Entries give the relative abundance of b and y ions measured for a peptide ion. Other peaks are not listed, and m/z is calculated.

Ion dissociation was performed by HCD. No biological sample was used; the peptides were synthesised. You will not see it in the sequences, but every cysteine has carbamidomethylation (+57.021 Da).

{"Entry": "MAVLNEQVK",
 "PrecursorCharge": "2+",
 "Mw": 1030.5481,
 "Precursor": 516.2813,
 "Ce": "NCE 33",
 "productMz": [147.113,203.085,246.181,302.153,374.240,415.237,503.282,617.325,730.409,829.478,900.515],
 "rel_int": [442,999,305,328,86,60,165,577,751,552,371],
 "label": ["y1","b2","y2","b3","y3","b4","y4","y5","y6","y7","y8"]}

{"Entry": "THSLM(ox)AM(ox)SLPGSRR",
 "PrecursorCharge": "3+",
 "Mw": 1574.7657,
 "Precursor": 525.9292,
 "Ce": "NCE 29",
 "productMz": [175.119,239.114,286.667,326.146,329.155,331.220,439.230,495.761,569.279,572.326,625.821,669.337],
 "rel_int": [147,793,131,89,27,24,31,30,32,189,167,999],
 "label": ["y1","b2","y5²⁺","b3","b6²⁺","y2","b4","y9²⁺","y10²⁺","y5","y11²⁺","y12²⁺"]}

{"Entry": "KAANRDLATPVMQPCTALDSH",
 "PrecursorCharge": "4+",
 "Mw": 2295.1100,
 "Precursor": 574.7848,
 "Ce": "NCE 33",
 "productMz": [156.077,200.139,243.109,358.136,385.219,402.171,420.738,450.698,471.262,519.788,542.257,569.322,634.843,643.305,656.347,698.872,769.432,803.335,840.469,900.388,941.516,1137.637,1268.678],
 "rel_int": [760,17,259,155,13,16,60,342,391,311,155,999,227,196,22,110,21,92,34,283,90,39,13],
 "label": ["y1","b2","y2","y3","b4","y7²⁺","b8²⁺","y8²⁺","b9²⁺","b10²⁺","y5","b11²⁺","b12²⁺","y6","b6","b13²⁺","b7","y7","b8","y8","b9","b11","b12"]}

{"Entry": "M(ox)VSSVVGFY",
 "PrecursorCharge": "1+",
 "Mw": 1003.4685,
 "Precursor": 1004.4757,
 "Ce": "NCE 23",
 "productMz": [182.081,247.111,329.150,334.143,386.171,421.175,485.239,520.244,584.308,619.312,671.340,676.333,758.372,823.402],
 "rel_int": [9,151,25,198,30,102,133,591,90,999,76,312,115,685],
 "label": ["y1","b2","y2","b3","y3","b4","y4","b5","y5","b6","y6","b7","y7","b8"]}

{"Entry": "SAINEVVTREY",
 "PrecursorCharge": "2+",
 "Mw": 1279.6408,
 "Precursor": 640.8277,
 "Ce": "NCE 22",
 "productMz": [159.076,182.081,272.160,311.124,386.203,467.225,485.769,505.251,515.246,550.291,561.793,568.273,614.314,667.341,713.383,766.409,814.430,895.452,970.532,1009.495,1099.574,1122.579,1193.616],
 "rel_int": [133,121,239,117,127,245,169,77,271,336,330,603,212,999,126,727,54,389,334,892,149,110,7],
 "label": ["b2","y1","b3","y2","b4","y3","b9²⁺","y8²⁺","b5","b10²⁺","y9²⁺","y4","b6","y5","b7","y6","b8","y7","b9","y8","b10","y9","y10"]}

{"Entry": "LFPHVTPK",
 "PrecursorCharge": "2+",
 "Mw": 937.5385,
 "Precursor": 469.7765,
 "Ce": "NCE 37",
 "productMz": [147.113,244.166,261.160,291.174,339.700,345.213,444.282,581.341,678.393,825.462],
 "rel_int": [523,999,111,762,686,642,606,469,779,35],
 "label": ["y1","y2","b2","y5²⁺","y6²⁺","y3","y4","y5","y6","y7"]}

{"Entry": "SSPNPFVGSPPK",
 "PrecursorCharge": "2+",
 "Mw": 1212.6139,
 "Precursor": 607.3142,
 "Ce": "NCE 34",
 "productMz": [147.113,175.071,244.166,272.124,341.218,366.208,386.167,414.734,428.250,471.756,483.220,485.272,520.282,563.798,584.340,731.409,828.461,873.410,942.504,1039.557],
 "rel_int": [24,57,92,4,631,3,15,201,59,37,2,213,184,10,150,86,999,4,115,97],
 "label": ["y1","b2","y2","b3","y3","y7²⁺","b4","y8²⁺","y4","y9²⁺","b5","y5","y10²⁺","y11²⁺","y6","y7","y8","b9","y9","y10"]}

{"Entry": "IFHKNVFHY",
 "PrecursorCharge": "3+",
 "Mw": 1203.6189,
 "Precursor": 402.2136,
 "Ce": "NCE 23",
 "productMz": [182.081,261.160,319.140,320.682,398.219,404.211,466.208,472.741,512.280,546.275,565.277,640.357,679.320,807.415],
 "rel_int": [91,47,56,24,32,39,54,640,104,999,31,9,61,106],
 "label": ["y1","b2","y2","b5²⁺","b3","y6²⁺","y3","y7²⁺","b8²⁺","y8²⁺","y4","b5","y5","y6"]}

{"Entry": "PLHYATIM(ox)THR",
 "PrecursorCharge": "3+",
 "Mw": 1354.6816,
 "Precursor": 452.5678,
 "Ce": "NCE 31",
 "productMz": [175.119,207.116,211.144,280.634,312.178,348.203,387.700,413.226,504.750,511.266,560.261,573.280,582.303,683.351,774.393,845.430,1008.493],
 "rel_int": [888,165,351,161,340,228,171,999,116,182,937,361,180,570,379,174,131],
 "label": ["y1","y3²⁺","b2","y4²⁺","y2","b3","y6²⁺","y3","y8²⁺","b4","y4","y9²⁺","b5","b6","y6","y7","y8"]}

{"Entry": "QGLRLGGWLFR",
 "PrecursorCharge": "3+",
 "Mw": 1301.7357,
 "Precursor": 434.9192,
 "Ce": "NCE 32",
 "productMz": [175.119,186.087,218.139,311.179,313.193,322.187,435.271,455.272,491.285,502.793,559.335,564.819,587.846,621.351,625.378,678.372,682.399,735.394,848.478,868.479],
 "rel_int": [342,5,33,17,3,610,999,4,3,78,137,13,357,122,3,134,30,162,70,4],
 "label": ["y1","b2","y3²⁺","y4²⁺","b6²⁺","y2","y3","b4","b9²⁺","y8²⁺","y9²⁺","b10²⁺","y10²⁺","y4","b6","y5","b7","y6","y7","b8"]}

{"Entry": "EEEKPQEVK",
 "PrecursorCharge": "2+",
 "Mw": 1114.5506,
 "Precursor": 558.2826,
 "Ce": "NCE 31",
 "productMz": [147.113,246.181,259.092,364.719,600.335,728.430,857.473,870.384],
 "rel_int": [317,270,149,121,999,109,125,190],
 "label": ["y1","y2","b2","y6²⁺","y5","y6","y7","b7"]}

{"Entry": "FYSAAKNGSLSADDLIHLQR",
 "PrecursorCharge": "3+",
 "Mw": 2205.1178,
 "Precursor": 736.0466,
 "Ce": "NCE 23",
 "productMz": [175.119,277.164,303.178,311.139,333.706,390.248,398.171,416.262,447.761,540.245,540.793,553.320,563.780,584.309,666.405,668.340,712.878,714.326,769.900,770.868,779.489,833.947,869.466,894.516,895.939,904.984,926.437,948.500,952.481,1009.543,1016.510,1039.521,1080.580,1167.612,1540.728],
 "rel_int": [313,439,324,487,247,214,145,371,210,95,126,881,87,312,411,143,106,587,331,290,128,290,317,162,242,148,96,999,176,200,244,152,118,140,95],
 "label": ["y1","y4²⁺","y2","b2","y5²⁺","y6²⁺","b3","y3","y7²⁺","b5","y9²⁺","y4","b11²⁺","y10²⁺","y5","b6","y13²⁺","b14²⁺","y14²⁺","b15²⁺","y6","y15²⁺","y16²⁺","y7","b17²⁺","y17²⁺","b9","y18²⁺","b18²⁺","y8","b19²⁺","b10","y9","y10","b15"]}

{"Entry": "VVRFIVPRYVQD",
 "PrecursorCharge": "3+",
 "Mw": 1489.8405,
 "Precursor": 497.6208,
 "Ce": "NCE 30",
 "productMz": [134.045,199.144,251.660,262.103,308.202,355.245,357.737,389.198,484.314,502.314,565.845,615.380,615.398,646.859,679.409,696.393,714.466,777.389,876.457],
 "rel_int": [226,25,12,29,54,44,8,18,99,96,113,999,999,25,455,19,131,374,14],
 "label": ["y1","b2","b4²⁺","y2","b5²⁺","b3","b6²⁺","y6²⁺","b8²⁺","b4","b9²⁺","b10²⁺","b5","y10²⁺","b11²⁺","y11²⁺","b6","y6","y7"]}